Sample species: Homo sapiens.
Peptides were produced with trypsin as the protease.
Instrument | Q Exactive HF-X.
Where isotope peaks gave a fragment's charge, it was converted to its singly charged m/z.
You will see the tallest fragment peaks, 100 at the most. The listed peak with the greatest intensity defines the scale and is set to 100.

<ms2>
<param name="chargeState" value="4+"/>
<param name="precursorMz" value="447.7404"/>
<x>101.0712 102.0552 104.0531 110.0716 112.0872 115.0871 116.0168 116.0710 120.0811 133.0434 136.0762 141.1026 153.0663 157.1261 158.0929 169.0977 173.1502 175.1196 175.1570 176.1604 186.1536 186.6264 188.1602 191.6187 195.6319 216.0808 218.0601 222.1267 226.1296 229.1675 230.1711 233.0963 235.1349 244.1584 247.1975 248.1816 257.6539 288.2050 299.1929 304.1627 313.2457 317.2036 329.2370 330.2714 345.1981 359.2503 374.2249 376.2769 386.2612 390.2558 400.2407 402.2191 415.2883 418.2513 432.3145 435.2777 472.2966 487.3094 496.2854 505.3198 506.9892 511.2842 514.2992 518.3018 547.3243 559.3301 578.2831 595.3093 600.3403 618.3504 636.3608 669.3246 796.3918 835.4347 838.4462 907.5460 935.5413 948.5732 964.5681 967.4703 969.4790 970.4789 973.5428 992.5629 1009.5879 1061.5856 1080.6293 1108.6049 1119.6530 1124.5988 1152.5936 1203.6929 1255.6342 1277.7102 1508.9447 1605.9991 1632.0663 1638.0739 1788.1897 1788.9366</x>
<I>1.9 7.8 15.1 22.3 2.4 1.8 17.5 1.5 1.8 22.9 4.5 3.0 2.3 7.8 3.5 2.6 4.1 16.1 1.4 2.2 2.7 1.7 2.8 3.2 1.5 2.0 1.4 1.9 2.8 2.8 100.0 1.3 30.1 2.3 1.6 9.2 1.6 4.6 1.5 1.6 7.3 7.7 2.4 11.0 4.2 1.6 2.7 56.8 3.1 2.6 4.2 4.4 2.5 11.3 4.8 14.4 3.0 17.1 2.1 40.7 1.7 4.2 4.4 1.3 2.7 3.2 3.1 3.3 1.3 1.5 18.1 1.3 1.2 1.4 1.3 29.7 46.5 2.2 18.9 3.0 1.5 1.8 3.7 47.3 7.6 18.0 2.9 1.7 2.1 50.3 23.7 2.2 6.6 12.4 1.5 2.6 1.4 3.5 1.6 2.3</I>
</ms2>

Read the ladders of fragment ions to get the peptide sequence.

The precursor's neutral mass is 1786.932 Da, given m/z 447.7404 and charge 4+.

The y series is read from the C-terminus and starts from water plus a proton (19.018):
y1 376.2769: +357.2591 = K(+229.16)
y2 505.3198: +129.0429 = E
y3 636.3608: +131.0410 = M
y4 796.3918: +160.0310 = C(+57.02)
Last y ion to whole peptide (MH+): 991.55 = an unassigned stretch

b-ion series, N-terminus onward, starting at 1.007 (a proton):
b1 317.2036: +316.1963 = S with the terminal +229.16
b2 418.2513: +101.0477 = T
b3 578.2831: +160.0318 = C(+57.02)
b4 935.5413: +357.2582 = K(+229.16)
b5 992.5629: +57.0216 = G
b6 1152.5936: +160.0307 = C(+57.02)
From the last b ion to the whole peptide (MH+, less water): 617.34 = an unassigned stretch

The matching peptide is [TMT6plex]-STC[Carbamidomethyl]K[TMT6plex]GC[Carbamidomethyl]MEK[TMT6plex]; 1786.935 Da is its calculated mass.

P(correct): 0.99
Ions assigned: 102.06 -> Imm-E; 104.05 -> Imm-M; 133.04 -> Imm-C(cam); 230.17 -> whole tag; 244.16 -> y2-H2O²⁺; 317.20 -> b1; 359.25 -> y1-NH3; 376.28 -> y1; 390.26 -> a2; 400.24 -> b2-H2O; 418.25 -> b2; 487.31 -> y2-H2O; 505.32 -> y2; 578.28 -> b3; 618.35 -> y3-H2O; 636.36 -> y3; 796.39 -> y4; 907.55 -> a4; 935.54 -> b4; 964.57 -> a5; 992.56 -> b5; 1124.60 -> a6; 1152.59 -> b6